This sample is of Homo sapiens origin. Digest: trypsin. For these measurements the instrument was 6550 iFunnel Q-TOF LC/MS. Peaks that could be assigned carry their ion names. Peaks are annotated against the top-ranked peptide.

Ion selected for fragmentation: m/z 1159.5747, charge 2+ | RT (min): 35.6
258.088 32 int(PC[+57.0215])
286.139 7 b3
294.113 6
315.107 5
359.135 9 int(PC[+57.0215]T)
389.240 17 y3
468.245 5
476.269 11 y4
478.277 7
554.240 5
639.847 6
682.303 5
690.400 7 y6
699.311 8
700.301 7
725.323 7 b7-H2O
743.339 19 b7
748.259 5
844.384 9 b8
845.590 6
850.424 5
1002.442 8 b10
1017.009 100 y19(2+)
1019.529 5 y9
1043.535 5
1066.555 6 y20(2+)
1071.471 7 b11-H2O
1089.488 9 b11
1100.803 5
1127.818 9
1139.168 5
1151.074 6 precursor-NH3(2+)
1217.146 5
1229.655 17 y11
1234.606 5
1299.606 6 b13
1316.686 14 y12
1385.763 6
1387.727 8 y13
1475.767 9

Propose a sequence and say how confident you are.
GEVPC[+57.0215]TVTSASPLEEATLSELK
P(correct): 99%

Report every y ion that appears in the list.
y3, y4, y6, y9, y11, y12, y13, y19 and y20.

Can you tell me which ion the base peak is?
What appears at m/z 1017.009 is y19(2+), namely the last 19 residues (PCTVTSASPLEEATLSELK), charge 2+.

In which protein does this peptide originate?
ATP synthase peripheral stalk subunit OSCP, mitochondrial (ATP5PO, P48047), residues 137 to 158.

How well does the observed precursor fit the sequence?
The calculated value is m/z 1159.5752, and the resulting error is -0.5 ppm.